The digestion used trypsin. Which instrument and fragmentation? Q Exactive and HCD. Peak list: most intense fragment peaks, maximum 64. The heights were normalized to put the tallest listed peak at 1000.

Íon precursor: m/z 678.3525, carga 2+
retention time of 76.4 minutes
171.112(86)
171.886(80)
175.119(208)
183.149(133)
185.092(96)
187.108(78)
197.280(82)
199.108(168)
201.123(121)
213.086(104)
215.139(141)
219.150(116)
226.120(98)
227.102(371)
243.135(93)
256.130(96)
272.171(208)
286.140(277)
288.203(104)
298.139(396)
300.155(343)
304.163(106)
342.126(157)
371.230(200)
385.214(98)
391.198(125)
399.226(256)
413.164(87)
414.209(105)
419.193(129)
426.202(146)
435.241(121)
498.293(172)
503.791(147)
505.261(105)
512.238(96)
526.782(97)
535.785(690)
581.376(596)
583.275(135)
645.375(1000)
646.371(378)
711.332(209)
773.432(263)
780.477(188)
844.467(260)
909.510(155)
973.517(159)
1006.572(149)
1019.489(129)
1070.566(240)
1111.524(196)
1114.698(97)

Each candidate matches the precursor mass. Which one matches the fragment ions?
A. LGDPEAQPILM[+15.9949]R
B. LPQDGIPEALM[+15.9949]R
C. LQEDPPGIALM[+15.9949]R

LGDPEAQPILM[+15.9949]R, listed as A.

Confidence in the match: near certain
Fragment assignments: {"171.11": "b2", "175.12": "y1", "286.14": "b3", "298.14": "internal PEA", "413.16": "internal DPEA", "426.20": "internal PEAQ", "435.24": "y3", "503.79": "y9-CH4SO++", "512.24": "b5", "526.78": "y9-H2O++", "535.79": "y9++", "581.38": "y5-CH4SO", "583.28": "b6", "645.38": "y5", "711.33": "b7", "773.43": "y6", "780.48": "y7-CH4SO", "844.47": "y7", "909.51": "y8-CH4SO", "973.52": "y8", "1006.57": "y9-CH4SO", "1070.57": "y9"}